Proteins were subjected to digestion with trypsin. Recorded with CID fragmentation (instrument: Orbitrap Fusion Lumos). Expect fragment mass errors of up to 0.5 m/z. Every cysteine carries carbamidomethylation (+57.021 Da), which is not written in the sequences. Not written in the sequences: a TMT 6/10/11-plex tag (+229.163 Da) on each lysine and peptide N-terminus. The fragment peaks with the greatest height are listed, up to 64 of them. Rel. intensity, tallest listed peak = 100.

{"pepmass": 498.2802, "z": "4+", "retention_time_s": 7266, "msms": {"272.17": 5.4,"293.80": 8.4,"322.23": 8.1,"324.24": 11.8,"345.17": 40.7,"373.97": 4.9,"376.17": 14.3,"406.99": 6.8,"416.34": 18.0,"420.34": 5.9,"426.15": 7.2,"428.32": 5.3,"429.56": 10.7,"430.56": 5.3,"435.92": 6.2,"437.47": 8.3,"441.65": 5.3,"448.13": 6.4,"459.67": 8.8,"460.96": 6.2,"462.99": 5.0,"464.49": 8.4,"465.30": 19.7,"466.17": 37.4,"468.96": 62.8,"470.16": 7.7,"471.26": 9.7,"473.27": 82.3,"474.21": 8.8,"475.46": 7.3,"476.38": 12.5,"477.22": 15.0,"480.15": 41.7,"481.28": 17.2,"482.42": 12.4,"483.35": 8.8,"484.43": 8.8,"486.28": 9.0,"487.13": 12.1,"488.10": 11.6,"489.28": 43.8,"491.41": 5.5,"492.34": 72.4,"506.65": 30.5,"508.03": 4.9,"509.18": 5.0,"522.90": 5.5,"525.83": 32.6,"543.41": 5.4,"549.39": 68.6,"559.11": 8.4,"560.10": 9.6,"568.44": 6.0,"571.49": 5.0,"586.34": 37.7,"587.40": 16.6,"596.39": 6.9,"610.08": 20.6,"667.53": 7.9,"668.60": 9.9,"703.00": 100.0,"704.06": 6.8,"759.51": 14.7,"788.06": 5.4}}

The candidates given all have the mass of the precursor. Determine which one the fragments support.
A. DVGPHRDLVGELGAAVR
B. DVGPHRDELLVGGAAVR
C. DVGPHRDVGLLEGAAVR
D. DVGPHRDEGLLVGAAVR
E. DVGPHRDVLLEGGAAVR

Option A, DVGPHRDLVGELGAAVR. For the b and y ions, the match counts are 20 for A, 13 for B, 11 for C, 14 for D and 13 for E.

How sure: 99%
What each peak is: y4 = 416.34, y5 = 473.27, y6 = 586.34, y6++ = 293.80, b9++ = 610.08, b11++ = 703.00, b11+++ = 468.96, b12++ = 759.51, b12+++ = 506.65, b13++ = 788.06, b13+++ = 525.83, y3 or b1 = 345.17, y16+++ or b14+++ = 549.39, y5 isotope = 474.21, y6 isotope = 587.40